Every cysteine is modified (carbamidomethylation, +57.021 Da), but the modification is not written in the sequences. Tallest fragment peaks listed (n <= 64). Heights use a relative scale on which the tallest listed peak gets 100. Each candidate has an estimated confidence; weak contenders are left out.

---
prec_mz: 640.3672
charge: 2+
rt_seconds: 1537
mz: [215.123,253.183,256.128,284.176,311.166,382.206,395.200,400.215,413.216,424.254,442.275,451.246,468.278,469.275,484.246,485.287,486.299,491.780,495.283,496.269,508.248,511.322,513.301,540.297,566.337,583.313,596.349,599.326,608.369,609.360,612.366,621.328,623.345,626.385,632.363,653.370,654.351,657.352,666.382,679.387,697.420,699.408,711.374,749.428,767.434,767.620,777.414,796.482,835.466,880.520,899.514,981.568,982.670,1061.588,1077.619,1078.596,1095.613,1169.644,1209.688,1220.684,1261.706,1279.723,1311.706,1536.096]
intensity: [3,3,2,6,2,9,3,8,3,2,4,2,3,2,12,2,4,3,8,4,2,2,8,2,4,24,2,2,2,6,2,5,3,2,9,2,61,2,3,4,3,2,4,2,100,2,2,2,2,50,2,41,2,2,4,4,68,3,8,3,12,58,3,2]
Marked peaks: 284.176 = y2 +HK, 413.216 = y3 +E, 484.246 = y4 +A, 583.313 = y5 +V, 654.351 = y6 +A, 767.434 = y7 +L, 880.520 = y8 +L, 981.568 = y9 +T, 1095.613 = y10 +N, 400.215 = b4, 513.301 = b5 +L, 626.385 = b6 +L, 697.420 = b7 +A, 796.482 = b8 +V, 395.200 = y3-H2O, 749.428 = y7-H2O, 1077.619 = y10-H2O, 1078.596 = y10-NH3, 596.349 = y11-NH3^2+, 382.206 = b4-H2O, 495.283 = b5-H2O, 496.269 = b5-NH3, 608.369 = b6-H2O, 609.360 = b6-NH3, 1279.723 = precursor
Hits: {"AINTLLAVAEHK": "confident"}
Modified residues: none
Mass error: -7.6 ppm
Intensity explained: 80%
Bond coverage: 9 of 11
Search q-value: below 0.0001
Organism: Periconia digitata
Stretches of unproven order: A1-I2, H11-K12

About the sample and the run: The biological source of the sample is Periconia digitata. Proteins were proteolysed with trypsin. The mass spectrometer used for acquisition was timsTOF Pro.